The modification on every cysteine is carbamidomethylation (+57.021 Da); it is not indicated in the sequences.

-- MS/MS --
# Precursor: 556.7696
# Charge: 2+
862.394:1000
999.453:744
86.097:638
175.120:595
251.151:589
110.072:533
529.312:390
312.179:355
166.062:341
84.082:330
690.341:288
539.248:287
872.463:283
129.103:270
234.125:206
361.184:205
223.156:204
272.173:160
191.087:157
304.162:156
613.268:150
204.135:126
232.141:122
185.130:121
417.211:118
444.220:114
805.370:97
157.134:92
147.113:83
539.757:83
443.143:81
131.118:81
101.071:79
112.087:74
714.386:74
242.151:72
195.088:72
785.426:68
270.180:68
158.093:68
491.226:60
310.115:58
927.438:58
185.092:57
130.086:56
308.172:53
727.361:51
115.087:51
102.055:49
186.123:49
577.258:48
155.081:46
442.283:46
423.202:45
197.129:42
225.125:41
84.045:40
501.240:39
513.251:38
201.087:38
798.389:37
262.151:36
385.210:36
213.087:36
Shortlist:
- LHGDLTDEGR, almost certain
Molecular formula: C45H73N15O18 | Monoisotopic mass: 1111.5258 Da | Backbone bonds with an ion: 8 of 9 | Order taken from the database: T6-D7
Ions assigned:
- y8, 862.394
- y9, 999.453
- immonium L/I, 86.097
- y1, 175.120
- b2, 251.151
- immonium H, 110.072
- y6, 690.341
- y3, 361.184
- a2, 223.156
- y2, 232.141
- y7, 805.370
- immonium R-NH3, 112.087
- internal HG, 195.088
- y1-NH3, 158.093
- y9-H2O^2, 491.226
- internal HGD, 310.115
- b3, 308.172
- immonium E, 102.055
- y5, 577.258
- b4, 423.202
- immonium E-H2O, 84.045

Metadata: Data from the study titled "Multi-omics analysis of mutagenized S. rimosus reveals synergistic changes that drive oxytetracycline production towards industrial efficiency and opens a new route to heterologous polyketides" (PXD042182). Source species: Streptomyces rimosus subsp. rimosus. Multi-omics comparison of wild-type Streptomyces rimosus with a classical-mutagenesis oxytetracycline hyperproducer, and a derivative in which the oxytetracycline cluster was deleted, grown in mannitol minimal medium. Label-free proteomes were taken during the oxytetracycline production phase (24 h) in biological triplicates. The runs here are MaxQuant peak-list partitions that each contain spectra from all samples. Conditions of this sample: material: cells. Protease: trypsin. The measurements were made on Q Exactive HF. Charge deconvolution was applied to those fragments whose charge was readable.